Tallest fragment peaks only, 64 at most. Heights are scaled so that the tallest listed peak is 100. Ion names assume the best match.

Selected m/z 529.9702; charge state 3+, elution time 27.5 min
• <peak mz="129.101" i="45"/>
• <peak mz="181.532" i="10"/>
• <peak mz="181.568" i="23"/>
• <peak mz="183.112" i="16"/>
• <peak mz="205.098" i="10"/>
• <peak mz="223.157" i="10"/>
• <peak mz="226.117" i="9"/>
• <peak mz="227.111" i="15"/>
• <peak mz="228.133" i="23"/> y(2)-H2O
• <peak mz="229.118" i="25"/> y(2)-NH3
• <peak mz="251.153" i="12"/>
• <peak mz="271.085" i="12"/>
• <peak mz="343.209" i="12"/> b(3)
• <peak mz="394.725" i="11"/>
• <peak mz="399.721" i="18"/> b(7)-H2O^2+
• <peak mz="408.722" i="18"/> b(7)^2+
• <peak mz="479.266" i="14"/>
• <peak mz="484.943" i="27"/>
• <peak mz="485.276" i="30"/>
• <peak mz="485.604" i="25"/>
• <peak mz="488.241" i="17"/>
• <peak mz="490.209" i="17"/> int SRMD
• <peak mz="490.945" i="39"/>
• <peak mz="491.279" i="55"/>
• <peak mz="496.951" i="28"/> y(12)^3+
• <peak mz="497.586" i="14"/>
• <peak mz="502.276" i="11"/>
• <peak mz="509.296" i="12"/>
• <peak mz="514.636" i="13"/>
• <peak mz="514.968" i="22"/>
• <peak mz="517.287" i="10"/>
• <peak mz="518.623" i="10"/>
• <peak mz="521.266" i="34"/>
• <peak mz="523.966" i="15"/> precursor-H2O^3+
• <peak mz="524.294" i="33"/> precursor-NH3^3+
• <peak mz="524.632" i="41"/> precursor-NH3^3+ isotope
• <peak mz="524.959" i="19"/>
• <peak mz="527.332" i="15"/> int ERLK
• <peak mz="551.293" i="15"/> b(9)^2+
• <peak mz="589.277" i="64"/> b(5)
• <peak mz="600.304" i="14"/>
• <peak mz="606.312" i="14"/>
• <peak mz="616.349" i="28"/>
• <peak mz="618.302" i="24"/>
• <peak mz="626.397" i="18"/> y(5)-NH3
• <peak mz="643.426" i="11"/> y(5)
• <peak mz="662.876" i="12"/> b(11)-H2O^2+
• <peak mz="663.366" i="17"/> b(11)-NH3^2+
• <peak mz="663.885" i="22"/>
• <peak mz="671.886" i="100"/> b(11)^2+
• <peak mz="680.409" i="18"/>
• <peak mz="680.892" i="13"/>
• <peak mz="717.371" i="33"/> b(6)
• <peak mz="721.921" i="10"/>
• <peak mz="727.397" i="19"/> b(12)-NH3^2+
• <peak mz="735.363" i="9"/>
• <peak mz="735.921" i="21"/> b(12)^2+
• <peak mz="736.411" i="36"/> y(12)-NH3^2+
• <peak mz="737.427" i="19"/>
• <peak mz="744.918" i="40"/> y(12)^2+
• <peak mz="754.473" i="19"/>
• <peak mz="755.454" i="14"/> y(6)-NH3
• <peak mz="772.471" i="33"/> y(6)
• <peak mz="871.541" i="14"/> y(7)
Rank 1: VSRMDKVERLKQV (99%)
Mods: none
Monoisotopic mass: 1586.8926 Da
Precursor error: -2.4 ppm
Share of listed intensity explained: 49%
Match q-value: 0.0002
Organism: Homo sapiens
Residues the ladder does not order: S2-R3, M4-D5, L10-K11

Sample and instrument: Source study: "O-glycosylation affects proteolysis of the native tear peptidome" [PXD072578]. The biological material was derived from Homo sapiens. Sample details: material: tear fluid; extract: endogenous peptides (10 kDa filtrate). The peptides went into the measurement without being digested by a protease. Acquired on Orbitrap Eclipse with HCD.